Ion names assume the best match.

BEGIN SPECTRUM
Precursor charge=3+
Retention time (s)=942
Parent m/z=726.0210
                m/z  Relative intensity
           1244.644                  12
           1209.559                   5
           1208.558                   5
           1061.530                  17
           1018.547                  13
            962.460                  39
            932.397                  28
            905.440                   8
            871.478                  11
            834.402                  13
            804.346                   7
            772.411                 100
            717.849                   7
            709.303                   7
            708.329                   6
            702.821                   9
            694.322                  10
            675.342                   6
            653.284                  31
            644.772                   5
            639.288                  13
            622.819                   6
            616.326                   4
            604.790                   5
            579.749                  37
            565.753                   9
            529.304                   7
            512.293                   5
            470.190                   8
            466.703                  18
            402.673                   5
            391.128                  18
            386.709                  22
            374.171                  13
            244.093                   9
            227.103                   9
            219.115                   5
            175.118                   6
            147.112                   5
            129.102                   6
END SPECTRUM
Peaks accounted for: 175.118 -> y1 +R | 512.293 -> y4 +SHL | 772.411 -> y6 +PY | 386.709 -> y6 2+ | 871.478 -> y7 +V | 1018.547 -> y8 +F | 1244.644 -> y10 +PE | 622.819 -> y10 2+ | 804.346 -> b7 | 402.673 -> b7 2+ | 932.397 -> b8 +Q | 466.703 -> b8 2+ | 579.749 -> b10 2+ +PE | 653.284 -> b11 2+ +F | 702.821 -> b12 2+ +V | 644.772 -> b11-NH3 2+ | 227.103 -> int(PE) | 374.171 -> int(PEF)
Rank 1: GQQHSHEQPEFVPYSHLR (0.90)
Modified residues: none
Theoretical neutral mass: 2175.0246 Da
Mass error: +7.6 ppm
Cleavages seen: 7 of 17
Residues whose order the peaks leave open: G1-E7, P9-E10, P13-Y14, S15-L17
Probable second peptide in the scan: NEM[+15.9949]VGASMSPVGEK/2 at m/z 726.33, with 147.112 -> y1 | 244.093 -> b2 | 391.128 -> b3 | 616.326 -> y6 | 834.402 -> y8 | 905.440 -> y9 | 962.460 -> y10 | 1061.530 -> y11 | 1208.558 -> y12

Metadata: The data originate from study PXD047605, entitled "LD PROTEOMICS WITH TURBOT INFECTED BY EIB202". The sample analysed here came from Scophthalmus maximus. Recorded for this sample: material: liver lipid droplets; time: 48 hours post-injection; treatment: PBS injection (control). Protease used: trypsin. The peptide ions were fragmented by HCD; the mass spectrometer was Q Exactive HF.